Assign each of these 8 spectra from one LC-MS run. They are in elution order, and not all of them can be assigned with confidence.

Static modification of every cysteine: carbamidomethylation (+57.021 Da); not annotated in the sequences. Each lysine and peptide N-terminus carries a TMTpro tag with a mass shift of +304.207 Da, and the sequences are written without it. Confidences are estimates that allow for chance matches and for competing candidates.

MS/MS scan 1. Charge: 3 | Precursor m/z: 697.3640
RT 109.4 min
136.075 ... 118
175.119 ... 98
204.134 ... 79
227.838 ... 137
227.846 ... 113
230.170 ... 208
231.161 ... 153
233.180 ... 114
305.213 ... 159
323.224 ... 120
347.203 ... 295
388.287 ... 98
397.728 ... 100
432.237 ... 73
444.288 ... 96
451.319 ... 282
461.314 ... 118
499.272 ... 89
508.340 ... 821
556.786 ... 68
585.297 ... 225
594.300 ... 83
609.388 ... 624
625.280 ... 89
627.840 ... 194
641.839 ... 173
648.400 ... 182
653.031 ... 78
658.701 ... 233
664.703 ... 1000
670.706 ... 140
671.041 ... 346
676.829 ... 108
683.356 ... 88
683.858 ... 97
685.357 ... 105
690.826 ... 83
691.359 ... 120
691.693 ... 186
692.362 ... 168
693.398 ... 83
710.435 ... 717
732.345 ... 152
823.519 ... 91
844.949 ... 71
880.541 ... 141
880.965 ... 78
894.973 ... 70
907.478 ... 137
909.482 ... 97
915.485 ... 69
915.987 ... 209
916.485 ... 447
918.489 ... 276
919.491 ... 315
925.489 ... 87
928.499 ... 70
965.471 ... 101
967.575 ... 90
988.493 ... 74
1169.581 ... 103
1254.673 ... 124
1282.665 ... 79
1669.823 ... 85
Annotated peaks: y1 = 451.319; y2 = 508.340; y3 = 609.388; y4 = 710.435; y5 = 823.519; y6 = 880.541; y7 = 967.575; b1 = 461.314; b1²⁺ = 231.161; b10²⁺ = 690.826; b3-H3PO4 = 693.398; b3-H3PO4²⁺ = 347.203; b4-H3PO4²⁺ = 397.728; b8-H3PO4²⁺ = 556.786; b9-H3PO4 = 1169.581; b9-H3PO4²⁺ = 585.297; b9-H2O²⁺ = 625.280; b10-H3PO4 = 1282.665; b10-H3PO4²⁺ = 641.839; b11-H3PO4²⁺ = 692.362; b11-H2O²⁺ = 732.345; prec-H3PO4³⁺ = 664.703; prec-H2O³⁺ = 691.359; prec-NH3³⁺ = 691.693; imm. Y = 136.075; whole tag = 305.213
Likeliest peptide: RYS[Phospho]TSGSSGLTTGK [firm, 98%]
Modified residues: phosphorylation on S3
Molecular formula: C73[13C]14H147N20[15N]4O32P
Explained intensity: 55%
Protein's organism: Homo sapiens

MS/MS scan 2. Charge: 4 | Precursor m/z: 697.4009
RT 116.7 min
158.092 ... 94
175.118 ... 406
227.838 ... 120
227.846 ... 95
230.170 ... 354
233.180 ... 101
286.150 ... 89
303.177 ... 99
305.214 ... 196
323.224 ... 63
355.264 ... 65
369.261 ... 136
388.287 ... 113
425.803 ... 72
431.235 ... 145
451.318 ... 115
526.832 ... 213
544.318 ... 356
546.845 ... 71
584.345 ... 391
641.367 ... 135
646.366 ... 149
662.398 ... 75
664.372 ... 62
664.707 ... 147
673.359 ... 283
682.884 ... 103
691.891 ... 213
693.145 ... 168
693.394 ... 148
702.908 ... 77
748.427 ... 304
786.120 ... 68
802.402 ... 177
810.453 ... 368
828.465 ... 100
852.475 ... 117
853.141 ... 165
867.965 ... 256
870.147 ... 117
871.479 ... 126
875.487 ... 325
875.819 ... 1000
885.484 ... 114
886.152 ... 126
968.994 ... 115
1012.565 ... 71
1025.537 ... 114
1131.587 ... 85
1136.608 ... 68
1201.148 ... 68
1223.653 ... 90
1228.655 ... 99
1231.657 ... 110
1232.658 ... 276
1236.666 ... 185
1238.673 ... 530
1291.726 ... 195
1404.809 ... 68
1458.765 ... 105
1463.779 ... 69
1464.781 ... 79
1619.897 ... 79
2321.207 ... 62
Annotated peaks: y1 = 175.118; y2 = 303.177; y3 = 431.235; y4 = 544.318; y5 = 673.359; y6 = 802.402; y8 = 1291.726; y8²⁺ = 646.366; y9 = 1404.809; y9²⁺ = 702.908; y11 = 1619.897; y11²⁺ = 810.453; y12²⁺ = 867.965; y14²⁺ = 968.994; y15²⁺ = 1025.537; b1²⁺ = 369.261; b2²⁺ = 425.803; b4²⁺ = 526.832; b5²⁺ = 584.345; b6²⁺ = 641.367; b7²⁺ = 691.891; b8²⁺ = 748.427; b10³⁺ = 662.398; b13³⁺ = 786.120; y1-NH3 = 158.092; y2-NH3 = 286.150; b7-H2O²⁺ = 682.884; prec-NH3⁴⁺ = 693.145; whole tag = 305.214; prec-NH3⁴⁺+i = 693.394
Likeliest peptide: KLSDDNTIGKEEIQQR [firm, 99%]
Modified residues: only the fixed ones
Molecular formula: C101[13C]21H207N27[15N]6O39
Explained intensity: 50%
Protein's organism: Homo sapiens

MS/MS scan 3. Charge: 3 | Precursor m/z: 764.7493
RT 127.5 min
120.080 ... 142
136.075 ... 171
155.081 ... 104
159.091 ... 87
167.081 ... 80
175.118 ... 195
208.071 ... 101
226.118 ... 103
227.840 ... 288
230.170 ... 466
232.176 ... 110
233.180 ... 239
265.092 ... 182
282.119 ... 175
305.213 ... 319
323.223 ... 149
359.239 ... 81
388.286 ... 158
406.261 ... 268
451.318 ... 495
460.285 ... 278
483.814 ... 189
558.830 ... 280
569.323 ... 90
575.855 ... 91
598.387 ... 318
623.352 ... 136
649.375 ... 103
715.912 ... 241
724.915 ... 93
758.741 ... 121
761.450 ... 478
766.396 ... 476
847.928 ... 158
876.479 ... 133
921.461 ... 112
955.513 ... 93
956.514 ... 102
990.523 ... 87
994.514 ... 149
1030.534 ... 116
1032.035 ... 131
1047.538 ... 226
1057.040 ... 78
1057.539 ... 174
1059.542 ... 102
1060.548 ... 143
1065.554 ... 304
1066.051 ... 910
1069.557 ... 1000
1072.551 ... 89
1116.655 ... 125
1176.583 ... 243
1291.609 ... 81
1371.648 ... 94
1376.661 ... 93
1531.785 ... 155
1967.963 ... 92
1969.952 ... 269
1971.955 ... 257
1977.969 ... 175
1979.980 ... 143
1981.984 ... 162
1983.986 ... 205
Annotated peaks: y1 = 451.318; y2 = 598.387; y3 = 761.450; y4 = 876.479; y5 = 990.523; y6 = 1047.538; y7 = 1176.583; y8 = 1291.609; b1 = 406.261; b2 = 569.323; b4 = 1116.655; b4²⁺ = 558.830; b5²⁺ = 623.352; b8 = 1531.785; b8²⁺ = 766.396; b9²⁺ = 847.928; b10²⁺ = 921.461; prec-H2O³⁺ = 758.741; imm. F = 120.080; imm. Y = 136.075; whole tag = 305.213
Likeliest peptide: TYKDEGNDYFK [firm, 99%]
Modified residues: only the fixed ones
Molecular formula: C86[13C]21H161N17[15N]6O31
Explained intensity: 35%
Protein's organism: Homo sapiens

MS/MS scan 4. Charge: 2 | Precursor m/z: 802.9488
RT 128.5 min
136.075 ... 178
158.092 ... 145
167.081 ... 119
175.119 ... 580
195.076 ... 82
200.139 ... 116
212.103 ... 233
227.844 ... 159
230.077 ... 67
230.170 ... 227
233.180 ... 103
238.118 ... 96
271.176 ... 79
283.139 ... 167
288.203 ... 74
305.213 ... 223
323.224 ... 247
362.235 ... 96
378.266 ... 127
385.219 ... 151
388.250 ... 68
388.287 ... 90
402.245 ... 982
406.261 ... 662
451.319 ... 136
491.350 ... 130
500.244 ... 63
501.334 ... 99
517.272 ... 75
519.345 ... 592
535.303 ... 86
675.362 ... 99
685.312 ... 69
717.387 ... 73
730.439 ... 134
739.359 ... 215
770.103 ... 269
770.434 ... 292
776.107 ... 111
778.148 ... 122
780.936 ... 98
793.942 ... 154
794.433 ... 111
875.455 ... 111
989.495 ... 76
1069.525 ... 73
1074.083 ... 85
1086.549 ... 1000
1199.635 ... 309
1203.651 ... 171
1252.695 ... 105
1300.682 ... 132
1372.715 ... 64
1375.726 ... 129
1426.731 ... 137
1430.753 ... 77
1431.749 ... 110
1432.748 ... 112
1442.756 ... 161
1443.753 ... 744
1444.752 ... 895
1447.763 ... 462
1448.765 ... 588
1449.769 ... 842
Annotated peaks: y1 = 175.119; y2 = 288.203; y3 = 402.245; y4 = 517.272; y6 = 717.387; y8 = 875.455; y9 = 989.495; y10 = 1086.549; y11 = 1199.635; b1 = 406.261; b2 = 519.345; b4 = 730.439; b9 = 1203.651; y1-NH3 = 158.092; y2-NH3 = 271.176; y3-NH3 = 385.219; y4-NH3 = 500.244; y10-NH3 = 1069.525; b2-H2O = 501.334; a1 = 378.266; a2 = 491.350; prec-H2O²⁺ = 793.942; prec-NH3²⁺ = 794.433; internal PN = 212.103; internal DN = 230.077; internal PNA = 283.139; whole tag = 305.213
Likeliest peptide: TLPNASTVDNIR [firm, 99%]
Modified residues: only the fixed ones
Molecular formula: C62[13C]7H118N18[15N]2O23
Explained intensity: 46%
Protein's organism: Homo sapiens

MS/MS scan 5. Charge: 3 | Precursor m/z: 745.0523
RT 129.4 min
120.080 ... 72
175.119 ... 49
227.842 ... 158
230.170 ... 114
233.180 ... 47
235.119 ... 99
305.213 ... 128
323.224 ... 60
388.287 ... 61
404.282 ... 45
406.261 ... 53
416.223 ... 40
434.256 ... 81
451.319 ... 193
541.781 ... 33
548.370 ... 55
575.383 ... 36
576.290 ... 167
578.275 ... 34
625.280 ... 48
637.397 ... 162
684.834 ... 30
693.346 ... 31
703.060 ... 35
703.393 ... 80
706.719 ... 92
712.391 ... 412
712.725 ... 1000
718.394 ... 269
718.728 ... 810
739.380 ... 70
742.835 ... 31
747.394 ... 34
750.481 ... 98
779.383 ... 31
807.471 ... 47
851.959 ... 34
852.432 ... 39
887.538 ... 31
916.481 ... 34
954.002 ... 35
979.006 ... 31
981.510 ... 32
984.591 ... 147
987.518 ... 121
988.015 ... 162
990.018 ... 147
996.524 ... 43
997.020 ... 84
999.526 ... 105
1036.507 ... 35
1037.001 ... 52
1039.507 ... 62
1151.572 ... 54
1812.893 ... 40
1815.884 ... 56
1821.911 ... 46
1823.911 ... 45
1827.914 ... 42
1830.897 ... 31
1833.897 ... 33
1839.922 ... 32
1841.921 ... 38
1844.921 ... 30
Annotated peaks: y1 = 451.319; y2 = 637.397; y3 = 750.481; y4 = 887.538; y5 = 984.591; b1 = 434.256; b6 = 779.383; b8²⁺ = 541.781; b9²⁺ = 625.280; y9-H2O²⁺ = 747.394; b11-H3PO4²⁺ = 693.346; a1 = 406.261; prec-H3PO4³⁺ = 712.391; prec-NH3³⁺ = 739.380; imm. F = 120.080; whole tag = 305.213; prec-H3PO4³⁺+i = 712.725
Likeliest peptide: ESGGSGFRS[Phospho]PHLWK [fair, 75%]; else ES[Phospho]GGSGFRSPHLWK [speculative, 15%]; else ESGGS[Phospho]GFRSPHLWK [speculative, 10%]
Protein's organism: Homo sapiens

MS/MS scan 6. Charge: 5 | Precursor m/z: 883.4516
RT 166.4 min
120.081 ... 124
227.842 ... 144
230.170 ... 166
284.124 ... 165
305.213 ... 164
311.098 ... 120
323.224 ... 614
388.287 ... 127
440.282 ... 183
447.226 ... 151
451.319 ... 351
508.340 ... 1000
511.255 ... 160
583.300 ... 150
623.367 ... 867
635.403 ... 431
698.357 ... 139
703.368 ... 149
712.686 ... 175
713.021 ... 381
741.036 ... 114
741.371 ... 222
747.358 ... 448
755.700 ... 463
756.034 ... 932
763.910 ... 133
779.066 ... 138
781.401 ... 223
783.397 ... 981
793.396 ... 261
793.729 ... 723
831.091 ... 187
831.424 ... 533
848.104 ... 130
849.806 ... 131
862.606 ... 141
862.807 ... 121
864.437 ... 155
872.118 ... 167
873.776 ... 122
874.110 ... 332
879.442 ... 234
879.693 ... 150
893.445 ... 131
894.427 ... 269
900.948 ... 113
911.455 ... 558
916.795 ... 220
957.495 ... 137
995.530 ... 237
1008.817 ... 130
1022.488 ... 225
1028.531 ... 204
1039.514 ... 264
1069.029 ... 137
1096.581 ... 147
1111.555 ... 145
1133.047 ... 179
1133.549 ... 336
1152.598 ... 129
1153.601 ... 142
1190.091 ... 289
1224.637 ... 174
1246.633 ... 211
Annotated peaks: y1 = 451.319; y3 = 635.403; y20³⁺ = 848.104; b5 = 781.401; b7 = 995.530; b8 = 1096.581; b9 = 1224.637; b6-H2O = 864.437; imm. F = 120.081; whole tag = 305.213
Likeliest peptide: SSSSQTLTQFDSNIAPADPDTAIVHPVPIRM[Oxidation]T[Phospho]PSK [tentative, 50%]; else SSSSQTLTQFDSNIAPADPDT[Phospho]AIVHPVPIRM[Oxidation]TPSK [speculative, 5%]

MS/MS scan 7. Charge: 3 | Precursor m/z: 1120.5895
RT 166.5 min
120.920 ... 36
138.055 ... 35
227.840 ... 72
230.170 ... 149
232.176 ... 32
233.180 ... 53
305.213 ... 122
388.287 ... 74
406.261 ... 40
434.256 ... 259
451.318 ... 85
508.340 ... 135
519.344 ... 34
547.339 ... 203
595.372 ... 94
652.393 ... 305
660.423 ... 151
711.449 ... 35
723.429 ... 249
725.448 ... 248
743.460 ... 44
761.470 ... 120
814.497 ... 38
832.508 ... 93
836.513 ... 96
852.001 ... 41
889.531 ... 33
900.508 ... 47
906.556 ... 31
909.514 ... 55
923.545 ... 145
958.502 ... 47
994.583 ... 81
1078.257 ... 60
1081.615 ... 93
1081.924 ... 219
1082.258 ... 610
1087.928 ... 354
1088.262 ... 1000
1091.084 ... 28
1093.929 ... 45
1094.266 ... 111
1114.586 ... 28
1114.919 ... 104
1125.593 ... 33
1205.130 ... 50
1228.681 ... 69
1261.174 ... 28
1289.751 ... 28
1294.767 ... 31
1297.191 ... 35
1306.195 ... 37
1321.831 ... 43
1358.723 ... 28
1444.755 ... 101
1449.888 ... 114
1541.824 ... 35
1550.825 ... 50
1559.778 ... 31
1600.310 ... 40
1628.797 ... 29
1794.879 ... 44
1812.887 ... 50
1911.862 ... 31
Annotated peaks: y1 = 451.318; y2 = 508.340; y3 = 595.372; y4 = 652.393; y5 = 723.429; y6 = 836.513; y7 = 923.545; y8 = 994.583; y9 = 1081.615; y10 = 1228.681; y12 = 1444.755; y13 = 1559.778; b1 = 434.256; b2 = 547.339; b3 = 660.423; b4 = 761.470; b5 = 832.508; b6 = 889.531; b7 = 1321.831; b8 = 1449.888; b8²⁺ = 725.448; b12²⁺ = 958.502; y14-H2O = 1628.797; y16-H3PO4 = 1812.887; b4-H2O = 743.460; b5-H2O = 814.497; b11-H3PO4²⁺ = 852.001; b12-H3PO4²⁺ = 909.514; b15-H3PO4²⁺ = 1091.084; a1 = 406.261; a2 = 519.344; prec-H3PO4³⁺ = 1087.928; prec-H2O³⁺ = 1114.586; prec-NH3³⁺ = 1114.919; whole tag = 305.213; prec-H3PO4³⁺+i = 1088.262
Likeliest peptide: EILTAGKQPS[Phospho]SDSEFSASLAGSGK [tentative, 50%]; else EILTAGKQPSS[Phospho]DSEFSASLAGSGK [tentative, 50%]
Protein's organism: Homo sapiens

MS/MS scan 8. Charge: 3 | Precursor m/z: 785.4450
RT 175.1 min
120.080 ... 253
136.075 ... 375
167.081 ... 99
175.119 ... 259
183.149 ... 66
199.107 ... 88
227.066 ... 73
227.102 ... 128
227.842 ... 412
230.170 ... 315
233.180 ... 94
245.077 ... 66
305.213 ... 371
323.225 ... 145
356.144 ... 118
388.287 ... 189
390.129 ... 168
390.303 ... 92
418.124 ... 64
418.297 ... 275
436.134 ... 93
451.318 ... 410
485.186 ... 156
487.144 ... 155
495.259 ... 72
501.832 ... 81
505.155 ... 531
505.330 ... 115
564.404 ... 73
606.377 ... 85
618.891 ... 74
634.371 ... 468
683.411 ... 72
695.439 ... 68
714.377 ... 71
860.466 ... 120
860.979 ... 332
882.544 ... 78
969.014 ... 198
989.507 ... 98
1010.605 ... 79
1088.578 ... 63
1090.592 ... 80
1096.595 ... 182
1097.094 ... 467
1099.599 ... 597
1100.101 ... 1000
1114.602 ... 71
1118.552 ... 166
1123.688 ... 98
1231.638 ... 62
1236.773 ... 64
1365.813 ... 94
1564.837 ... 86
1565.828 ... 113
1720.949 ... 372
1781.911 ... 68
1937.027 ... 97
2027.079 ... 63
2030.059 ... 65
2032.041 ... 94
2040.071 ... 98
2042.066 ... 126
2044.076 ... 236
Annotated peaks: y1 = 175.119; y4 = 882.544; y5 = 1010.605; y6 = 1123.688; y7 = 1236.773; y7²⁺ = 618.891; y8 = 1365.813; y8²⁺ = 683.411; y11 = 1720.949; y11²⁺ = 860.979; y13 = 1937.027; y13²⁺ = 969.014; b1 = 418.297; b2 = 505.330; b3 = 634.371; b5 = 860.466; b6 = 989.507; b7 = 1118.552; b8 = 1231.638; a1 = 390.303; a3 = 606.377; internal EPE = 356.144; internal EPEE = 485.186; imm. F = 120.080; whole tag = 305.213
Likeliest peptide: LSEPEEELLQQFKR [firm, 99%]
Modified residues: only the fixed ones
Molecular formula: C93[13C]14H174N22[15N]4O32
Explained intensity: 37%
Protein's organism: Homo sapiens

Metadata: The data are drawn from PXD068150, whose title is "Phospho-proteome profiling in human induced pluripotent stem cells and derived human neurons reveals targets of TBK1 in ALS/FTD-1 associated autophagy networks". Sample organism: Homo sapiens. Sample conditions: method: TMTpro 18-plex, Orbitrap HCD MS2. Digestion: trypsin. Fragmented using HCD.